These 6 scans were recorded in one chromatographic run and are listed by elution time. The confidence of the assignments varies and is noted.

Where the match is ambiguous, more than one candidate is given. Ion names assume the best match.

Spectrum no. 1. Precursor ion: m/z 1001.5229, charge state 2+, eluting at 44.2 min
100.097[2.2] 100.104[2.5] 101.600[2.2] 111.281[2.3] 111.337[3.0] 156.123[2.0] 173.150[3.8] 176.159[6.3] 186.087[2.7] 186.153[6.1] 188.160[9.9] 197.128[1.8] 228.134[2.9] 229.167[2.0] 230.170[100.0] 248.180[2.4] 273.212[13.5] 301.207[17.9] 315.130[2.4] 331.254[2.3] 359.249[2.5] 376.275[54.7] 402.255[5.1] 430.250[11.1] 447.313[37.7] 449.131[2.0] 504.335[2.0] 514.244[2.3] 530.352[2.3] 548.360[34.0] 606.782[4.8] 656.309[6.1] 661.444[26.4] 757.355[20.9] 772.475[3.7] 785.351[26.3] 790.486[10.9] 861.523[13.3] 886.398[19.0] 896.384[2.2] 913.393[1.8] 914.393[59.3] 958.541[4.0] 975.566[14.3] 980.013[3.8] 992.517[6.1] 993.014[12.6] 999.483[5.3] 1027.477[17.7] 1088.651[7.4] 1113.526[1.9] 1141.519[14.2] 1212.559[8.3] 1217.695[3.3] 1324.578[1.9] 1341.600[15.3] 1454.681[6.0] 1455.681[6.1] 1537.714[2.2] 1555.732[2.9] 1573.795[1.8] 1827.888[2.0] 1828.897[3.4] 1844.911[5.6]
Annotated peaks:
- cleaved tag, 230.170
- b6, 914.393
- y1, 376.275
- y2, 447.313
- y3, 548.360
- y4, 661.444
- b5, 785.351
- a5, 757.355
- a6, 886.398
- b1, 301.207
- b7, 1027.477
- b10, 1341.600
- y7, 975.566
- b8, 1141.519
- a1, 273.212
- y6, 861.523
- prec-NH3 2+, 993.014
- b2, 430.250
- y5, 790.486
- b9, 1212.559
- y8, 1088.651
- prec-H2O 2+, 992.517
- b11 isotope, 1455.681
- b4, 656.309
- b11, 1454.681
- a7, 999.483
- a2, 402.255
- y7-NH3, 958.541
- y5-H2O, 772.475
- y9, 1217.695
- internal-IN, 228.134
- b12, 1555.732
- internal-NA, 186.087
- y1-NH3, 359.249
- internal-NAE, 315.130
- y3-H2O, 530.352
- b12-H2O, 1537.714
- b6-H2O, 896.384
- a8, 1113.526
- b10-NH3, 1324.578
Sequence: [TMT6plex]-AED[Dehydrated]EEEINAELTAK[TMT6plex] (0.80); or [TMT6plex]-AEDE[Dehydrated]EEINAELTAK[TMT6plex] (0.10)

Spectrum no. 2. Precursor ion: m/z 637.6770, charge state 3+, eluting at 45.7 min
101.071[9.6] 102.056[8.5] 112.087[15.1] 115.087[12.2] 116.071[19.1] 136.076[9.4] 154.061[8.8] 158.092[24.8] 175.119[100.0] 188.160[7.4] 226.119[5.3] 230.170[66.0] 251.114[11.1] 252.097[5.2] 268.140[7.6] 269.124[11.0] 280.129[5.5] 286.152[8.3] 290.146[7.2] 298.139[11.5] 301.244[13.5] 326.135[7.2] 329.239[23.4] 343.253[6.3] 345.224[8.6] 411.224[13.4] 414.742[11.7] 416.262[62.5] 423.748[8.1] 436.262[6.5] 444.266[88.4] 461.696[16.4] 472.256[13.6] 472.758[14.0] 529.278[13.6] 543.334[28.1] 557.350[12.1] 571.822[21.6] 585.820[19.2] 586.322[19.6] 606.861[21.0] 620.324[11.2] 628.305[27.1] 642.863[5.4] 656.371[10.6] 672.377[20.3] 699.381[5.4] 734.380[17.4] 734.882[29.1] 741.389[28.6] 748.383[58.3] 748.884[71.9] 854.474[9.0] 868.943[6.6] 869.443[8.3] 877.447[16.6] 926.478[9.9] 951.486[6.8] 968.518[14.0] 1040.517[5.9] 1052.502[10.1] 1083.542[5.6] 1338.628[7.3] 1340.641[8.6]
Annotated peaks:
- y1, 175.119
- b2, 444.266
- b11 2+ isotope, 748.884
- cleaved tag, 230.170
- y3, 416.262
- b11 2+, 748.383
- y12 2+ isotope, 734.882
- y6, 741.389
- b3, 543.334
- y5, 628.305
- y1-NH3, 158.092
- b1, 329.239
- b4, 672.377
- b8 2+ isotope, 586.322
- b8 2+, 585.820
- y12 2+, 734.380
- imm R-NH3, 112.087
- y8, 968.518
- b6 2+ isotope, 472.758
- b7 2+, 529.278
- b6 2+, 472.256
- a1, 301.244
- b5 2+, 414.742
- y10 2+, 620.324
- b6-NH3, 926.478
- imm Q, 101.071
- y7, 854.474
- imm E, 102.056
- y2-NH3, 286.152
- internal-IDD[Dehydrated], 326.135
- y8-NH3, 951.486
- b7-NH3, 1040.517
- y9, 1083.542
Sequence: [TMT6plex]-VDVERDNLIDD[Dehydrated]LQR (0.45); or [TMT6plex]-VDVERDNLID[Dehydrated]DLQR (0.45)

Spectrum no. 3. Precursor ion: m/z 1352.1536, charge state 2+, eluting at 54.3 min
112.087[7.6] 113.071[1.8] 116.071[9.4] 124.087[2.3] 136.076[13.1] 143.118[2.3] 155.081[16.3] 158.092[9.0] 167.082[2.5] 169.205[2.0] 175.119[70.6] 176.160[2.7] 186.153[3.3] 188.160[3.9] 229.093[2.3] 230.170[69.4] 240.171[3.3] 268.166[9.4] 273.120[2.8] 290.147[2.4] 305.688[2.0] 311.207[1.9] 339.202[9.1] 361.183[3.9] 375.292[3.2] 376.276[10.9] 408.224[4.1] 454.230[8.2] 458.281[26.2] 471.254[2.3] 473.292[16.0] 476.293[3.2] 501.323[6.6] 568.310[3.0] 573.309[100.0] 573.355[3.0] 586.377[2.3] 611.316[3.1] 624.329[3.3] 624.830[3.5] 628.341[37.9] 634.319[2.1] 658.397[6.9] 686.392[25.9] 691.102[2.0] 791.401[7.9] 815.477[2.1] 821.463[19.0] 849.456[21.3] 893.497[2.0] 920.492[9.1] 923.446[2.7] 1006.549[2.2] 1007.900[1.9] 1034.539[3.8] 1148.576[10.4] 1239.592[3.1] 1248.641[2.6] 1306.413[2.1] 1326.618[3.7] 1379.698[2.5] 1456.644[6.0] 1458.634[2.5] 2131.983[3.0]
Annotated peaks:
- b2, 573.309
- y1, 175.119
- cleaved tag, 230.170
- y6, 628.341
- b1, 458.281
- b3, 686.392
- b4, 849.456
- a4, 821.463
- internal-PG, 155.081
- imm Y, 136.076
- b7, 1148.576
- internal-PGI, 268.166
- internal-PGIA, 339.202
- b5, 920.492
- y1-NH3, 158.092
- internal-PGIAD, 454.230
- y7, 791.401
- imm R-NH3, 112.087
- a3, 658.397
- y14, 1456.644
- y3, 361.183
- b6, 1034.539
- y6-NH3, 611.316
- y2-NH3, 273.120
- y2, 290.147
- internal-NN, 229.093
Sequence: [TMT6plex]-K[Succinyl]DLYANNVMSGGTTMYPGIADR (0.90)

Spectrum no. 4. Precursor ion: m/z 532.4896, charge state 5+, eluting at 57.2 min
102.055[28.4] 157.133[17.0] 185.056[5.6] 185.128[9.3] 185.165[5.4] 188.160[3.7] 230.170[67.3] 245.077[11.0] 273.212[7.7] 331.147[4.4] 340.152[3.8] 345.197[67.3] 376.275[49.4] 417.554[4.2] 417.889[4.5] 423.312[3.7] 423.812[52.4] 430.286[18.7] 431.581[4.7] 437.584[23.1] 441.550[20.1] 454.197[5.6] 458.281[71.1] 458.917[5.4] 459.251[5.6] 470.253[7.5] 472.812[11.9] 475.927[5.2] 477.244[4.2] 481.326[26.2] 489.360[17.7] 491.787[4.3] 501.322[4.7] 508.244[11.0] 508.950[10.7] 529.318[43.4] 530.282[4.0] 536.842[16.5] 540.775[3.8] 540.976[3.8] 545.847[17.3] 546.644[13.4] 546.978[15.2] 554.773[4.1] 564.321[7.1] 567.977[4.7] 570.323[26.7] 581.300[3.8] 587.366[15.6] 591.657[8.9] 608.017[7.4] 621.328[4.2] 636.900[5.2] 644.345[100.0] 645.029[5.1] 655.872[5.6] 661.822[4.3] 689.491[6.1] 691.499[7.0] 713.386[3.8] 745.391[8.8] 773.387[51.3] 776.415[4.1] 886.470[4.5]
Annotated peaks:
- b4, 644.345
- b2, 458.281
- cleaved tag, 230.170
- b1, 345.197
- y3 2+, 423.812
- b5, 773.387
- y1, 376.275
- b3, 529.318
- imm E, 102.055
- y4 2+, 481.326
- a2, 430.286
- y2, 489.360
- y5 2+, 545.847
- internal-LA-CO, 157.133
- y5-H2O 2+, 536.842
- y4-NH3 2+, 472.812
- internal-DE, 245.077
- internal-LA, 185.128
- y11 3+, 591.657
- y8 2+, 745.391
- y10 3+, 567.977
- a3, 501.322
- b6, 886.470
- y9 3+, 530.282
- y8-CH4SO 2+, 713.386
Sequence: [TMT6plex]-DLADELALVDVM[Oxidation]EDK[TMT6plex]LK[TMT6plex] with a calcium ion in place of two protons (+37.947 Da); the site is not settled (0.90)

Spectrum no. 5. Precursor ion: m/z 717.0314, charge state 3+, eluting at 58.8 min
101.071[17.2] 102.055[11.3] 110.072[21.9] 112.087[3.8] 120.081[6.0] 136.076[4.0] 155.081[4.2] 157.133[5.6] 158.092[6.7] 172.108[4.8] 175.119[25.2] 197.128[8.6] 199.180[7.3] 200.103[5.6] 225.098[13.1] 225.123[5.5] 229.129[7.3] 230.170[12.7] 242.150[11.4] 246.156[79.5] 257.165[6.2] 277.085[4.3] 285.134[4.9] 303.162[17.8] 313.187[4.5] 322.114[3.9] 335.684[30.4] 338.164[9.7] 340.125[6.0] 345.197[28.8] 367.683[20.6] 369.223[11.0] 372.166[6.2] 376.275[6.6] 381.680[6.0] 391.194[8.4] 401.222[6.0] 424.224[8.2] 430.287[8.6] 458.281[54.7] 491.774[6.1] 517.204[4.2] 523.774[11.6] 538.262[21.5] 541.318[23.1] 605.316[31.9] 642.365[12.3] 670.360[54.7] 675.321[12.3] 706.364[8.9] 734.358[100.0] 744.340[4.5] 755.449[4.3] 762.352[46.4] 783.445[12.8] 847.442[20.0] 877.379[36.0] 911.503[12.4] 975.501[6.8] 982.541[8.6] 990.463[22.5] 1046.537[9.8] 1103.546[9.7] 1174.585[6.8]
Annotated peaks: -
Sequence: no confident match

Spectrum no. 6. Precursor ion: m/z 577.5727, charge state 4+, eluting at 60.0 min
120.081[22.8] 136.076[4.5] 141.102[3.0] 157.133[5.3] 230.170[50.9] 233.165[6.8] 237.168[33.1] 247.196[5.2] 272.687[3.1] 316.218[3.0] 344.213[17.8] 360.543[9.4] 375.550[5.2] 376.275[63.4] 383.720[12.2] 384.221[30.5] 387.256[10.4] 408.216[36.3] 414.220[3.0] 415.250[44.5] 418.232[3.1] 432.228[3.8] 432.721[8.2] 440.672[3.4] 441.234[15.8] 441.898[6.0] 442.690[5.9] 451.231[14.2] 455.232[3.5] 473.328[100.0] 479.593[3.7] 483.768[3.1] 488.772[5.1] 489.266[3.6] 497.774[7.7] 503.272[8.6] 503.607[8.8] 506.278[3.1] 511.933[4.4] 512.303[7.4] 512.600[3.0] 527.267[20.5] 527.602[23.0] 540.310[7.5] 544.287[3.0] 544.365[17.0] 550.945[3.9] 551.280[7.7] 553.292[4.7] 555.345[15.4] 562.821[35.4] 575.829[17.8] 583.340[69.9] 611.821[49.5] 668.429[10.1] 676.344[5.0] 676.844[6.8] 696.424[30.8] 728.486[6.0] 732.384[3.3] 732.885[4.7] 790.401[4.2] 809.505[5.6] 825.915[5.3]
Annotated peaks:
- y2, 473.328
- b4, 583.340
- y1, 376.275
- cleaved tag, 230.170
- b2, 415.250
- y2 2+, 237.168
- b5, 696.424
- imm F, 120.081
- b1, 344.213
- y3, 544.365
- y6 2+, 441.234
- a4, 555.345
- a2, 387.256
- a5, 668.429
- y6-NH3 2+, 432.721
- y7 2+, 497.774
- b3, 512.303
- y5, 728.486
- b6, 809.505
- y7-H2O 2+, 488.772
- y8-H2O 2+, 553.292
- y6-H2O 2+, 432.228
- y7-NH3 2+, 489.266
- y3 2+, 272.687
- a1, 316.218
Sequence: [TMT6plex]-NAPAIIFIDELDAIAPK[TMT6plex] with a calcium ion in place of two protons (+37.947 Da) (unlocalised) (0.90)

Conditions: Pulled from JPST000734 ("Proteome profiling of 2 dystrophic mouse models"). The sample is from Mus musculus. Experimental condition: strain: C57BL/6 background; material: tibialis anterior muscle; health: mixed: healthy and Duchenne muscular dystrophy models; time: 16 weeks of age; multiplexed genotypes: wild type, mdx, mdx52 (3 mice each); fraction: IEF fraction 15. Digestion: trypsin. Instrument = Q Exactive; fragmentation = HCD.